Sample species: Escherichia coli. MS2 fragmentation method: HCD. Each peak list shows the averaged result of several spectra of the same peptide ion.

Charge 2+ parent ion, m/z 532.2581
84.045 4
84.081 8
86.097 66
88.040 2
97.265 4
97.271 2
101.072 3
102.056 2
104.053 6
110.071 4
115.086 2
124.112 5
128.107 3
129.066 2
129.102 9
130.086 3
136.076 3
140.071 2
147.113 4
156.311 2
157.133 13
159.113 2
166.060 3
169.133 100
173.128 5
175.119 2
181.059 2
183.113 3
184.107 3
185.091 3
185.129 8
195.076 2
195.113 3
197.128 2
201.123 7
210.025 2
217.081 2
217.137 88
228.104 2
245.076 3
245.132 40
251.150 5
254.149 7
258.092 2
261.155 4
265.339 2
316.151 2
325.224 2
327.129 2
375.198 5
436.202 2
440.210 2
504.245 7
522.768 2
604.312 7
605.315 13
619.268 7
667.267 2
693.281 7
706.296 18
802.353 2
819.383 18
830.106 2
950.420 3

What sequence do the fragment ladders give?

With a charge of 2+, the precursor at m/z 532.2581 amounts to 1062.502 Da as a neutral molecule.

In the y series, reading runs from the C-terminus and begins at water plus a proton (19.018):
y1 147.113: +128.095 = K
y2 261.155: +114.042 = N
y3 375.198: +114.043 = N
y4 504.245: +129.047 = E
y5 619.268: +115.023 = D
y6 706.296: +87.028 = S
y7 819.383: +113.087 = L/I
y8 950.420: +131.037 = M
Between the last y ion and the whole peptide (MH+): 113.09 = L/I

Peptide: LMLSDENNK | calculated mass: 1062.502 Da. Caveat: nothing in these steps tells L from I.

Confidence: 0.99
Labelled peaks: {"84.05": "immonium E-H2O", "84.08": "immonium K-NH3", "86.10": "immonium L/I", "88.04": "immonium D", "102.06": "immonium E", "104.05": "immonium M", "129.10": "y1-H2O", "130.09": "y1-NH3", "147.11": "y1", "173.13": "int. LS-CO", "183.11": "int. LS-H2O", "201.12": "int. LS", "217.08": "int. DE-CO", "217.14": "a2", "245.08": "int. DE", "245.13": "b2", "261.16": "y2", "316.15": "int. LSD", "375.20": "y3", "504.25": "y4", "619.27": "y5", "706.30": "y6", "802.35": "y7-NH3", "819.38": "y7", "950.42": "y8"}